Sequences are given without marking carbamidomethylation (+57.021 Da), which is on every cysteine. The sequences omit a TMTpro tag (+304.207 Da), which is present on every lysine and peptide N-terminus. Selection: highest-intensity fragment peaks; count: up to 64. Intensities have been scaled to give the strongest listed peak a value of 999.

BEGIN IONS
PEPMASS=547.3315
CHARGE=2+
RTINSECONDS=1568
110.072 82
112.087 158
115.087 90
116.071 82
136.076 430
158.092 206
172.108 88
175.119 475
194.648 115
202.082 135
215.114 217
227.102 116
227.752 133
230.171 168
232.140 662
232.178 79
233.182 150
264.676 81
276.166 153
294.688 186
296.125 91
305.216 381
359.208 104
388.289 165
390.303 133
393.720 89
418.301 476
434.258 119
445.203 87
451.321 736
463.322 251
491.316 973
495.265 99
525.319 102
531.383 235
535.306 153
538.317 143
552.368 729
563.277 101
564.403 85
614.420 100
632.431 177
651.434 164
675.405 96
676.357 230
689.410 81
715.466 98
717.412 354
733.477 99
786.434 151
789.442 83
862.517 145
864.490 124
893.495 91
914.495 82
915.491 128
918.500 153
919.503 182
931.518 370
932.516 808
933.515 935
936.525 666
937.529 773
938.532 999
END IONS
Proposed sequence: ILTTEGR (99%)
PTMs: only the fixed ones
Theoretical neutral mass: 1092.6464 Da
Error: +1.9 ppm
Matched intensity: 25%
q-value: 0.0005
From protein: ATP-dependent RNA helicase A (DHX9, Q08211)
Location: 1012-1018
Precursor neutral mass: 1092.648 Da
Explained peaks:
* 112.09 = immonium R-NH3
* 158.09 = y_1-NH3
* 175.12 = y_1
* 215.11 = y_2-NH3
* 232.14 = y_2
* 305.22 = intact tag
* 390.30 = a_1
* 418.30 = b_1
* 445.20 = y_4-NH3
* 531.38 = b_2
* 563.28 = y_5
* 614.42 = b_3-H2O
* 632.43 = b_3
* 676.36 = y_6
* 715.47 = b_4-H2O
* 733.48 = b_4
* 862.52 = b_5

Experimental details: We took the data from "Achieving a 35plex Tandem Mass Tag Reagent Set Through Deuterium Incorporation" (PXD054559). The sample analysed here came from Homo sapiens. Conditions of this sample: material: cells. Digestion protease: trypsin. The technique used to fragment the peptides was HCD.